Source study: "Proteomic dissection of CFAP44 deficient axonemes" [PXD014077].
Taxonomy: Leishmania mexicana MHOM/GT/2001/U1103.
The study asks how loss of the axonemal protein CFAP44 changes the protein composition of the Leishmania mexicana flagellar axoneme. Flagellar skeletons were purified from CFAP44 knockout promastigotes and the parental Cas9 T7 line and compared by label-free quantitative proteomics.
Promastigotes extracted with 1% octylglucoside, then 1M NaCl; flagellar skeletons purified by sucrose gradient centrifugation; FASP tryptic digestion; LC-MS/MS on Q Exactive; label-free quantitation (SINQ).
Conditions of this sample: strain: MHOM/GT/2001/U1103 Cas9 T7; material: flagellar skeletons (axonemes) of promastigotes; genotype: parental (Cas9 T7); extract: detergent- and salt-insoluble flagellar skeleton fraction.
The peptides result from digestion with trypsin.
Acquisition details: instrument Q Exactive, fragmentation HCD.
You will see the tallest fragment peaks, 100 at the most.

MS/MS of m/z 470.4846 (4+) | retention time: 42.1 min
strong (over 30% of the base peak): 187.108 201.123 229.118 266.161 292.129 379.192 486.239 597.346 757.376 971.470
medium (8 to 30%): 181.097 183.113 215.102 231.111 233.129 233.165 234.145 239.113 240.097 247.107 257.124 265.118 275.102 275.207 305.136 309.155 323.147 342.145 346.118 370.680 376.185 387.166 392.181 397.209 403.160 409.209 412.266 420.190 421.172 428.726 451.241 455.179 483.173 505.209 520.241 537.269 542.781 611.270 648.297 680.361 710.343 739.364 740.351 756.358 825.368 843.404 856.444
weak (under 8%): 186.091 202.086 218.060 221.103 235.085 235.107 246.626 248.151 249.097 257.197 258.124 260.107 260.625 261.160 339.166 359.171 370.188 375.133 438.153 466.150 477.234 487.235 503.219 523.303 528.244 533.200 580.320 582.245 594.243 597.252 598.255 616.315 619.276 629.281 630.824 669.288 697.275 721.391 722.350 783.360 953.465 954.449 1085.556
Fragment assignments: 275.207 -> y2 +KK | 412.266 -> y3 +H | 597.346 -> y5 +GQ | 757.376 -> y6 +C(+57.02) | 379.192 -> y6 2+ | 856.444 -> y7 +V | 428.726 -> y7 2+ | 971.470 -> y8 +D | 486.239 -> y8 2+ | 542.781 -> y9 2+ +L | 616.315 -> y10 2+ +F | 229.118 -> b2 +VE | 392.181 -> b3 +Y | 520.241 -> b4 +Q | 648.297 -> b5 +Q | 257.197 -> y2-H2O | 523.303 -> y4-NH3 | 580.320 -> y5-NH3 | 740.351 -> y6-NH3 | 370.680 -> y6-NH3 2+ | 953.465 -> y8-H2O | 954.449 -> y8-NH3 | 477.234 -> y8-H2O 2+ | 201.123 -> a2 | 187.108 -> int DV-CO | 215.102 -> int DV | 218.060 -> int C(+57.02)G | 233.165 -> int FL-CO | 257.124 -> int QQ | 260.107 -> int VC(+57.02) | 261.160 -> int FL | 266.161 -> int HK | 292.129 -> int YQ | 323.147 -> int GQH | 346.118 -> int C(+57.02)GQ | 375.133 -> int DVC(+57.02) | 376.185 -> int FLD | 403.160 -> int EYQ-H2O | 420.190 -> int YQQ | 421.172 -> int EYQ | 451.241 -> int GQHK | 483.173 -> int C(+57.02)GQH
Likeliest peptide: VEYQQFLDVC(+57.02)GQHKK, firm
Modifications: carbamidomethylation on C10; Elemental formula: C83H127N23O25S; Mass error: -0.1 ppm; Matched intensity: 67%; Backbone bonds with an ion: 11 of 14; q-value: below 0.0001; From protein: Paraflagellar rod protein 2C (LMXM_16_1430, E9AQV6); Residues: 445-459; Order not fixed by the main ion series: V1-E2, G11-Q12